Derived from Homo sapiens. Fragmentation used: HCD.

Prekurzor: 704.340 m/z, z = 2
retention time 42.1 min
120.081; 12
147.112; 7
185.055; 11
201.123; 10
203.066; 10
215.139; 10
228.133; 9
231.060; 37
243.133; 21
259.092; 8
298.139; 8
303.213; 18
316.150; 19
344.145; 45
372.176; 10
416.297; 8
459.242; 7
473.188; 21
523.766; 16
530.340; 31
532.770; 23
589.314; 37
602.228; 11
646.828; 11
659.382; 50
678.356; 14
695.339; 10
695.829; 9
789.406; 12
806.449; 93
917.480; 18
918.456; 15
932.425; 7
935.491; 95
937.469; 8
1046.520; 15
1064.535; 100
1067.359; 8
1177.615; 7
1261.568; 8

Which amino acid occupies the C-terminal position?
That is lysine (K).

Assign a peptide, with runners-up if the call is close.
DDIEEFENIRK
Estimated probability: 0.99

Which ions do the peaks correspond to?
120.081: immonium F, 147.112: y1+, 203.066: a2+, 215.139: internal IE-CO, 228.133: internal NI, 231.060: b2+, 243.133: internal IE, 259.092: internal EE, 303.213: y2+, 316.150: a3+, 344.145: b3+, 372.176: internal IEE, 416.297: y3+, 459.242: y7-H2O++, 473.188: b4+, 523.766: y8-H2O++, 530.340: y4+, 532.770: y8++, 589.314: y9++, 602.228: b5+, 646.828: y10++, 659.382: y5+, 695.339: p-H2O++, 695.829: p-NH3++, 806.449: y6+, 917.480: y7-H2O+, 935.491: y7+, 1046.520: y8-H2O+, 1064.535: y8+, 1177.615: y9+, 1261.568: b10+

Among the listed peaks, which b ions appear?
b2, b3, b4, b5 and b10.

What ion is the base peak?
m/z 1064.535: y8+, the last 8 residues (EEFENIRK), charge 1+.

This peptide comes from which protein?
Anaphase-promoting complex subunit CDC26 (CDC26, Q8NHZ8), residues 14 to 24.

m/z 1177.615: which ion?
The peak at m/z 1177.615 belongs to y9+, i.e. the last 9 residues (IEEFENIRK), charge 1+.